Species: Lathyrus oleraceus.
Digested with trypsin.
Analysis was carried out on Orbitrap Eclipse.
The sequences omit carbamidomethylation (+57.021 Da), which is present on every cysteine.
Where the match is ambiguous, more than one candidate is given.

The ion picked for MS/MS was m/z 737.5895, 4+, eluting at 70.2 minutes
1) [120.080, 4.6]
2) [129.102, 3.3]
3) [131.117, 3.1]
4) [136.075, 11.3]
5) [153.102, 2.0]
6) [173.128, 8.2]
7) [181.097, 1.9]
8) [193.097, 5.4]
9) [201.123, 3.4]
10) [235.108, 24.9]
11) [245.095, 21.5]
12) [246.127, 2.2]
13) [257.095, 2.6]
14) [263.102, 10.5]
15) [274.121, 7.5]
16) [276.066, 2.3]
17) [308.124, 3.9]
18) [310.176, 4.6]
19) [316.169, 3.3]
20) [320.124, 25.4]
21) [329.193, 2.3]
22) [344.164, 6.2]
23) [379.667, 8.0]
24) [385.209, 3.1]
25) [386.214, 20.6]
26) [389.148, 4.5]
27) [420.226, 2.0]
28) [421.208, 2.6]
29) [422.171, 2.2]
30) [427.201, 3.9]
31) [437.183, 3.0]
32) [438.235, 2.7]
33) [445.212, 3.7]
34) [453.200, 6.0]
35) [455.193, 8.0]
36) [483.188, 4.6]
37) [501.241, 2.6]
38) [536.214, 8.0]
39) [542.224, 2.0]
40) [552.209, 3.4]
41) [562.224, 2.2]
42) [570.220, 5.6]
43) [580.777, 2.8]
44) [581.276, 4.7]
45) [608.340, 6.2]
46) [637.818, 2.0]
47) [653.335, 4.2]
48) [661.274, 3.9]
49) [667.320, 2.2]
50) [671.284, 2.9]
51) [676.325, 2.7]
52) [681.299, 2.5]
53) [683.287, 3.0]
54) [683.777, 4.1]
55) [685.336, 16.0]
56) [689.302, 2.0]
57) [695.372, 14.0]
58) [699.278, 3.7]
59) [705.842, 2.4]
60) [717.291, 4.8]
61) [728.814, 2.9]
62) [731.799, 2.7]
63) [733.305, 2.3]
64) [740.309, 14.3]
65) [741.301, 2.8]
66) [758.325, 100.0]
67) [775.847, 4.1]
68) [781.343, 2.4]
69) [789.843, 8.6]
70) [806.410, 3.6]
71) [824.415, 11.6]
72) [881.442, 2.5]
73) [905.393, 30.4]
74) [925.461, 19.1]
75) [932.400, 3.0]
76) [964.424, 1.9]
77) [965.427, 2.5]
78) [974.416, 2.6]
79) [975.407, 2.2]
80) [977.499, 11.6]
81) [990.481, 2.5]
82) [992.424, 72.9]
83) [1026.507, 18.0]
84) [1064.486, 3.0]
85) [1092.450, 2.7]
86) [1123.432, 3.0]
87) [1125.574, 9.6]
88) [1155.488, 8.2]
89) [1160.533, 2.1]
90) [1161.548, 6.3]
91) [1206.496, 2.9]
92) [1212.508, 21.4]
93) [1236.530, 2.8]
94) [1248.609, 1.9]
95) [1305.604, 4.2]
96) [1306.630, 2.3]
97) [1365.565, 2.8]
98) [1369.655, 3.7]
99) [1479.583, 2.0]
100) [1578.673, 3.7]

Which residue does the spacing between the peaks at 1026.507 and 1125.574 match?
Difference 99.067, in line with valine (V) (residue mass 99.068).

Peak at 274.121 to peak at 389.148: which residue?
The step is 115.027; aspartate (D) has residue mass 115.027 and matches it.

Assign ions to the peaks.
310.18 y2, 438.24 y3, 608.34 y5, 695.37 y6, 824.42 y7, 925.46 y8, 1026.51 y9, 1125.57 y10, 1369.66 y12, 685.34 y12++, 274.12 b2, 389.15 b3, 1123.43 b9, 562.22 b9++, 1236.53 b10, 1365.57 b11, 683.29 b11++, 740.31 b12++, 1578.67 b13, 789.84 b13++, 129.10 y1-H2O, 420.23 y3-H2O, 421.21 y3-NH3, 806.41 y7-H2O, 653.34 y12-CH4SO++, 676.33 y12-H2O++, 731.80 b12-NH3++, 246.13 a2, 344.16 int(VPM(+15.99)), 445.21 int(PM(+15.99)VT), 136.08 immonium Y

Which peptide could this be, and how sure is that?
1. LCDSTCEKELENVPM(+15.99)VTTESGLQYK 99%

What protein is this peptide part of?
peptidylprolyl isomerase (KIW84_075613, A0A9D4VVT5, Pisum sativum), residues 96 to 120.

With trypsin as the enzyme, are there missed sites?
1, C-terminal to K8.

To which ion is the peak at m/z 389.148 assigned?
Peak m/z 389.148 -> b3: the first 3 residues (LCD), charge 1+.